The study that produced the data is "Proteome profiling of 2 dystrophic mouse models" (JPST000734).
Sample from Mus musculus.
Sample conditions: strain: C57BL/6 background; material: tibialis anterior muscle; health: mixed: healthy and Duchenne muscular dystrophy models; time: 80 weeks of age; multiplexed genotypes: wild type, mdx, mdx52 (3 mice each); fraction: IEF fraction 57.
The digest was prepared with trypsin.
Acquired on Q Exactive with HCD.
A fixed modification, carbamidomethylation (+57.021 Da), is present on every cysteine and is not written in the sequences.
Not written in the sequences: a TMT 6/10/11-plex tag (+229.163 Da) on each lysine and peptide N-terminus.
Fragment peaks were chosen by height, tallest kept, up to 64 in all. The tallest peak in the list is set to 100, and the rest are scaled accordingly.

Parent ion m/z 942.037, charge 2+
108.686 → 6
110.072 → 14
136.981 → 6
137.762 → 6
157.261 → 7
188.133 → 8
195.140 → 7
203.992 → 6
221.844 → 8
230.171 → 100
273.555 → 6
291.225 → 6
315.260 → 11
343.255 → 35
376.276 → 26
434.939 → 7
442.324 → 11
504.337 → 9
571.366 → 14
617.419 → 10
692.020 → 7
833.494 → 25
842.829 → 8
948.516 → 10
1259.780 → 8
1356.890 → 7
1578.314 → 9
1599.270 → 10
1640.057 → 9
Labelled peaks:
376.276 y1
504.337 y2
617.419 y3
833.494 y5
948.516 y6
343.255 b1
442.324 b2
571.366 b3
315.260 a1
110.072 imm. H
230.171 cleaved tag
Peptide call: LVENHLDSEIQK, 99%
Modified residues: only the fixed ones
Molecular formula: C77[13C]8H141N19[15N]2O26
Matched intensity: 67%
Backbone bonds with an ion: 8 of 11
Protein match: Thioredoxin domain-containing protein 9 (Txndc9, Q9CQ79)
Residues: 24-35
Protein's organism: Mus musculus